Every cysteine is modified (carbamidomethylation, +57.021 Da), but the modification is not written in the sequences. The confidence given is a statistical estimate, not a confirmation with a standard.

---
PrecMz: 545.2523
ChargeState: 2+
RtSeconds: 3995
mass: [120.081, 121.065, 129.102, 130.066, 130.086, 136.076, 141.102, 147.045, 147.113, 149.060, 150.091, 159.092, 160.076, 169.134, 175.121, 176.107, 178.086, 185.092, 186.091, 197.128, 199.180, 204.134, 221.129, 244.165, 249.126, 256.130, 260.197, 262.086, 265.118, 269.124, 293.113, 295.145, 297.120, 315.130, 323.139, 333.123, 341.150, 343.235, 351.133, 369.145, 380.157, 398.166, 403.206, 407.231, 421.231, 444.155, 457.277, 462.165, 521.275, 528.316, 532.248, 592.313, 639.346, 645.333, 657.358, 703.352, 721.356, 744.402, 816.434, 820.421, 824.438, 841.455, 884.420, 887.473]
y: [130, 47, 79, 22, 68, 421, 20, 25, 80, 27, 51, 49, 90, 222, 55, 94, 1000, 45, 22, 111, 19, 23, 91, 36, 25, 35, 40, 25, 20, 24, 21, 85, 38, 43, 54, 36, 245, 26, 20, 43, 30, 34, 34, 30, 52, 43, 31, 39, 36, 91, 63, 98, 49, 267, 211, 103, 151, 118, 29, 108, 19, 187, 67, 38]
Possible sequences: {"(ac)-YYEANM(ox)IK": "85%", "something else": "15%"}
Chemical formula: C49H72N10O16S | Calculated mass: 1088.4848 Da | Precursor mass error: +4.8 ppm | Intensity explained: 57% | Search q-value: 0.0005 | Measured neutral mass: 1088.490 Da | Stretches of unproven order: none
Fragment assignments:
y1-18 129.102
y1-17 130.086
imm Y 136.076
y1 147.113
a1 178.086
y2 260.197
int. NM(ox) 262.086
int. YE-28 265.118
int. YE 293.113
int. EAN-18 297.120
int. EAN 315.130
int. ANM(ox) 333.123
a2 341.150
y3-64 343.235
b2-18 351.133
b2 369.145
y3 407.231
y4-64 457.277
int. EANM(ox) 462.165
y4 521.275
y5-64 528.316
y5 592.313
y6-64 657.358
y6-18 703.352
y6 721.356
y7-64 820.421
y7 884.420

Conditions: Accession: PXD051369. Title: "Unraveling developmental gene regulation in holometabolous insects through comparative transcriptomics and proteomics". The sample originates from Bombyx mori. Conditions of this sample: material: whole animal; time: egg, freshly laid (white); stage: egg. The proteins underwent trypsin digestion. The instrument was Orbitrap Exploris 480, and the fragmentation method was HCD.